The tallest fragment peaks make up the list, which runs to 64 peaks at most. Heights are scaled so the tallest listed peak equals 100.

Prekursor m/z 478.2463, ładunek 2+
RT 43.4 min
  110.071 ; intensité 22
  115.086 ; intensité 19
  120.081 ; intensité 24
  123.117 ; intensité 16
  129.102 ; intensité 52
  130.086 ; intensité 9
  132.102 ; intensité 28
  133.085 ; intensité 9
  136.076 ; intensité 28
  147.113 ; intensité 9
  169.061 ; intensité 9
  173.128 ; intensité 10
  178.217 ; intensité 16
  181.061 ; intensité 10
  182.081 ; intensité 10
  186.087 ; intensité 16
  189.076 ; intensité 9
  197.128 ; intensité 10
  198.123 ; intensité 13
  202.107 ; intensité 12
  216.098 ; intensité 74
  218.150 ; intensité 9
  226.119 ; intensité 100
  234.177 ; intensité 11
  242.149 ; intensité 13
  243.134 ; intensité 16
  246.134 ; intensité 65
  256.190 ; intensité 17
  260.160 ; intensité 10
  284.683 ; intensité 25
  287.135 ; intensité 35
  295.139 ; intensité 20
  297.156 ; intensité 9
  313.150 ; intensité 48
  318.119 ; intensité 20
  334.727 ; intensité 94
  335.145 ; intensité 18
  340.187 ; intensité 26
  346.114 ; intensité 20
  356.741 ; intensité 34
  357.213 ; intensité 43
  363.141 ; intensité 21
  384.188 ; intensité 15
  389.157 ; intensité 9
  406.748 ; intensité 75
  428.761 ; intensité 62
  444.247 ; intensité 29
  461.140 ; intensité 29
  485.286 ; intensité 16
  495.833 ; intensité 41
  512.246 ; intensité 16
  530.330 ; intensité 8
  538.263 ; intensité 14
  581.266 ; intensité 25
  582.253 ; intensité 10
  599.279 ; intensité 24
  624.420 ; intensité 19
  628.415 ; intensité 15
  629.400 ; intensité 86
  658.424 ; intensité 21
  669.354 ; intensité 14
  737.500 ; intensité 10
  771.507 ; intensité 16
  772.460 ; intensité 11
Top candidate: SQAPQSPQI (near certain, 99%)
Monoisotopic mass: 954.4771 Da; Intensity explained: 29%; Backbone bonds with an ion: 7 of 8; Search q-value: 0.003; Protein's organism: Homo sapiens; Neutral mass: 954.478 Da
Interpreted peaks:
| m/z | ion |
|---|---|
| 216.10 | b2 |
| 313.15 | internal PQS |
| 357.21 | y3 |
| 287.14 | b3 |
| 444.25 | y4 |
| 132.10 | y1 |
| 340.19 | y3-NH3 |
| 581.27 | b6-H2O |
| 599.28 | b6 |
| 295.14 | internal PQS-H2O |
| 512.25 | b5 |
| 243.13 | y2-NH3 |
| 384.19 | b4 |
| 669.35 | y6 |
| 538.26 | internal PQSPQ |
| 242.15 | y2-H2O |
| 260.16 | y2 |
| 582.25 | b6-NH3 |
| 297.16 | internal QAP |

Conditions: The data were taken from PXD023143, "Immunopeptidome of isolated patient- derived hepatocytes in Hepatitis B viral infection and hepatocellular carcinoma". The sample analysed here came from Homo sapiens. Sample details: extract: HLA-I bound peptides (immunoprecipitation). No protease was used to prepare these peptides. Data were collected with HCD fragmentation on Orbitrap Fusion Lumos.